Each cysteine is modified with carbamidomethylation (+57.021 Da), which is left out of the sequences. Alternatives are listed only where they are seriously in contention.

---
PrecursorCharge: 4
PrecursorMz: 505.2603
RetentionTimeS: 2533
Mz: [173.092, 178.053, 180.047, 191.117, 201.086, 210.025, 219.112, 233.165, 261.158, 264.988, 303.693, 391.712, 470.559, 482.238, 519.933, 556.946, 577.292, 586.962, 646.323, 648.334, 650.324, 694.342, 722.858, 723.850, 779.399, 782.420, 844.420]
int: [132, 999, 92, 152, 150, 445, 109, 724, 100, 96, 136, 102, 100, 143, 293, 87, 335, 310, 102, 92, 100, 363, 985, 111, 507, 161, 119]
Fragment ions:
m/z 650.324: y6
m/z 577.292: y10^2+
m/z 694.342: y12^2+
m/z 722.858: y13^2+
m/z 482.238: y13^3+
m/z 779.399: y14^2+
m/z 519.933: y14^3+
m/z 261.158: b2
m/z 233.165: a2
m/z 173.092: internal-AE-28
m/z 191.117: internal-FA-28
m/z 201.086: internal-AE
m/z 219.112: internal-FA
Suggested sequence: LFAEIGPHFAERPGGYTR - very likely
Calculated mass: 2017.0170 Da
Mass error: -2.4 ppm
Intensity explained: 58%
Source protein: Large ribosomal subunit protein bL17 (rplQ, A0A9R0NRD0)
Residues: 79-96
Order not fixed by the main ion series: L1-F2, A3-E4, P7-H8, F9-R12, P13-R18

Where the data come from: Derived from Amycolatopsis mediterranei S699. Sample details: material: cells. Proteolysis: trypsin. Measurements were performed with Q Exactive as the instrument.